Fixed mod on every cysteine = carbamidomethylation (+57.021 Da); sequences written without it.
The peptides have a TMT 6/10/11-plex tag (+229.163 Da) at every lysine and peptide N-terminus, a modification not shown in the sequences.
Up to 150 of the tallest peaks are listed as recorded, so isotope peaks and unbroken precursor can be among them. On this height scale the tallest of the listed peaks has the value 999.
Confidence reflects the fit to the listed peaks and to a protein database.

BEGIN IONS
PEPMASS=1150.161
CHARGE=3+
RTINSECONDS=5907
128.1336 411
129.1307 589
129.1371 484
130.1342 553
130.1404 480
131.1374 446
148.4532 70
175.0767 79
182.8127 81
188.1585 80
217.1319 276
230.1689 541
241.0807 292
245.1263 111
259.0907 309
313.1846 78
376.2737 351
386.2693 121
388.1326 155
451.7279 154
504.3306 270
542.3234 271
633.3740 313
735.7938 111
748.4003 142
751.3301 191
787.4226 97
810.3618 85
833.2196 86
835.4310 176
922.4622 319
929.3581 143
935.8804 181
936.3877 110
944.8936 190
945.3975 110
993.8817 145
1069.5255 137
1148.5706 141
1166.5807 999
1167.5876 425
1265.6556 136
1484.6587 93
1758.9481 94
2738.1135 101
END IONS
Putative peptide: RSS(ph)TSGDT(ph)EEEEEEEVVPFSSDEQK [0.50]; alternatively RS(ph)STSGDT(ph)EEEEEEEVVPFSSDEQK [0.25]; alternatively RSSTS(ph)GDT(ph)EEEEEEEVVPFSSDEQK [0.10]; alternatively RSST(ph)SGDT(ph)EEEEEEEVVPFSSDEQK [0.05]
Positional isomers that this scan does not fully resolve.
Precursor neutral mass: 3447.461 Da
Fragment annotation (top candidate): reporter 128.1336 | reporter 129.1307 | reporter 129.1371 | reporter 130.1342 | reporter 130.1404 | reporter 131.1374 | internal PF-CO 217.1319 | whole tag 230.1689 | internal EE-H2O 241.0807 | internal PF 245.1263 | internal EE 259.0907 | y1 376.2737 | b1 386.2693 | internal EEE 388.1326 | b7-H3PO4 2+ 451.7279 | y2 504.3306 | b3-H3PO4 542.3234 | y3 633.3740 | b11-H3PO4 2+ 735.7938 | y4 748.4003 | b6-H3PO4 787.4226 | b5-H2O 810.3618 | y5 835.4310 | y6 922.4622 | b14-H3PO4 2+ 929.3581 | b15-H3PO4 2+ 993.8817 | y7 1069.5255 | y8 1166.5807 | y8 M+1 1167.5876 | y9 1265.6556

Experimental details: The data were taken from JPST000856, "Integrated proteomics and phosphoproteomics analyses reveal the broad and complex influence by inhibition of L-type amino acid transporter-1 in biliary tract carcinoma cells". Derived from Homo sapiens. Cleaved with trypsin. The measurements were made on Q Exactive.